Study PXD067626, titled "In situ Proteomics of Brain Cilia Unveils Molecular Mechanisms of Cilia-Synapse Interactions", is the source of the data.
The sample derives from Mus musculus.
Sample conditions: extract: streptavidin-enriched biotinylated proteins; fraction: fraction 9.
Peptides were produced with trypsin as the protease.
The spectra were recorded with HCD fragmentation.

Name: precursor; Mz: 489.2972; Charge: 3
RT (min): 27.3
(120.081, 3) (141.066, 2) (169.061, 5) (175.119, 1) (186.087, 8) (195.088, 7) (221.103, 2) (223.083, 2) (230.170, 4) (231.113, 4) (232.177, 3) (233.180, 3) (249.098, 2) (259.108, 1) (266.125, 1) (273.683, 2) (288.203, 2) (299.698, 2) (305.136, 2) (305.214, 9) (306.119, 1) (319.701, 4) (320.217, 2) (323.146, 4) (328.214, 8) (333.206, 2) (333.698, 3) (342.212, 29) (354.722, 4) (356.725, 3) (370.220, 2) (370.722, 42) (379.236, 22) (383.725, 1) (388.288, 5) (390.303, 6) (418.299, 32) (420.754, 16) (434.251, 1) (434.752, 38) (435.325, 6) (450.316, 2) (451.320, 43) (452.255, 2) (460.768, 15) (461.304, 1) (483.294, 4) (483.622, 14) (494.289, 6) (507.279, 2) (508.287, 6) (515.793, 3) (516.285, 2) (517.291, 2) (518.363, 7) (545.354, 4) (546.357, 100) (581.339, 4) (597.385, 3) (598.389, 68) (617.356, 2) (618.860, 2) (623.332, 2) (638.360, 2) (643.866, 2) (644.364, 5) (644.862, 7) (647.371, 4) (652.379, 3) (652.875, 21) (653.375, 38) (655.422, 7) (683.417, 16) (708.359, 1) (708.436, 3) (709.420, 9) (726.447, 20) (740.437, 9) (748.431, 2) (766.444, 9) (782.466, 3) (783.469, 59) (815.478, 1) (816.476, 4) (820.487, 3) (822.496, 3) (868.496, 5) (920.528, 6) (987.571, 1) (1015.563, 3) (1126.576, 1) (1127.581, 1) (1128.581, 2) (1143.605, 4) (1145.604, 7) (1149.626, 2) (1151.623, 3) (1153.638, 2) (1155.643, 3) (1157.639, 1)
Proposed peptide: [TMTpro]-LQHGQFK[TMTpro]
Assignment confidence: very strong, 99%
Not ruled out: none found
Modified residues: a TMTpro tag on the N-terminus and a TMTpro tag on K7; Mass error: -0.0 ppm; Intensity explained: 69%; Protein match: Plexin-B1 (Plxnb1, Q8CJH3); Observed mass: 1464.870 Da; Order not shown by the fragments: none
Ion assignments:
m/z 120.081: imm F
m/z 186.087: GQ internal
m/z 195.088: HG internal
m/z 266.125: QH internal
m/z 299.698: y2++
m/z 305.214: whole tag
m/z 323.146: QHG internal
m/z 333.206: b3-H2O++
m/z 333.698: b3-NH3++
m/z 342.212: b3++
m/z 370.722: b4++
m/z 383.725: y4-NH3++
m/z 390.303: a1
m/z 418.299: b1
m/z 434.752: b5++
m/z 451.320: y1
m/z 452.255: y5-NH3++
m/z 460.768: y5++
m/z 483.294: precursor-H2O+++
m/z 483.622: precursor-NH3+++
m/z 508.287: b6++
m/z 516.285: y6-NH3++
m/z 518.363: a2
m/z 546.357: b2
m/z 598.389: y2
m/z 655.422: a3
m/z 683.417: b3
m/z 708.436: y3-H2O
m/z 709.420: y3-NH3
m/z 726.447: y3
m/z 740.437: b4
m/z 766.444: y4-NH3
m/z 783.469: y4
m/z 868.496: b5
m/z 920.528: y5
m/z 987.571: a6
m/z 1015.563: b6